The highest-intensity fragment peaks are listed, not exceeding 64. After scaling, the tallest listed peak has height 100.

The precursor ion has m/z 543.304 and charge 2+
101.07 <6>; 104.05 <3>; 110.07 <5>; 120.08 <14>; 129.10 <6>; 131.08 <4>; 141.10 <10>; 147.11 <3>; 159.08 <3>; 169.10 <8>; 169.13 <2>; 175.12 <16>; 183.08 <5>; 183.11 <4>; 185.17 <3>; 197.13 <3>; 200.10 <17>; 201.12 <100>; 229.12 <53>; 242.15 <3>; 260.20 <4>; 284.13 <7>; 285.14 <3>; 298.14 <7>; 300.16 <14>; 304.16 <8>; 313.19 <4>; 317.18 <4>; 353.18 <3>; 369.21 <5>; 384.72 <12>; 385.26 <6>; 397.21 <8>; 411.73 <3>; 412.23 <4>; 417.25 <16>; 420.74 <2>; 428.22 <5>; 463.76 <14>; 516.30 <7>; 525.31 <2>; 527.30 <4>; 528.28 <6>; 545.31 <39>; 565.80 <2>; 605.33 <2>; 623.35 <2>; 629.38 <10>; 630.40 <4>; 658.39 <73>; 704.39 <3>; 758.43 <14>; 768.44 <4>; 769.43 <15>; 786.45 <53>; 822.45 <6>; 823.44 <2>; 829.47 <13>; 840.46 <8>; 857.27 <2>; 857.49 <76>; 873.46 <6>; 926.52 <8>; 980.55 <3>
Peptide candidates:
1) DLAQLQLER (confidence 0.99)
Chemical formula: C46H80N14O16
Theoretical neutral mass: 1084.5877 Da
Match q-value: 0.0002
Source protein: Phenylacetate-coenzyme A ligase (C3Y92_04285, A0A4P6HKR9)
Position in protein: 16-24
Order not fixed by the main ion series: D1-L2
Fragment assignments: imm. Q at 101.07 | y(1) at 175.12 | internal AQ at 200.10 | a(2) at 201.12 | b(2) at 229.12 | internal QL at 242.15 | b(3) at 300.16 | y(2) at 304.16 | internal LAQ at 313.19 | y(6)-18^2+ at 384.72 | y(3) at 417.25 | y(7)-17^2+ at 420.74 | b(4) at 428.22 | y(4)-18 at 527.30 | y(4)-17 at 528.28 | y(4) at 545.31 | y(5) at 658.39 | y(6)-18 at 768.44 | y(6)-17 at 769.43 | y(6) at 786.45 | y(7)-17 at 840.46 | y(7) at 857.49

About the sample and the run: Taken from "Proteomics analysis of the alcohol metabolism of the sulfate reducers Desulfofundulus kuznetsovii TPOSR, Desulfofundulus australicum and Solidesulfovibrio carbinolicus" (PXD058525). Sample conditions: material: cells; genotype: wild type; treatment: electron donor: methanol; dose: 20 mM; medium: sulfate basal medium with cobalt and vitamin B12; time: mid-exponential phase. The enzyme used for digestion was trypsin. Recorded with HCD fragmentation (instrument: Orbitrap Exploris 480).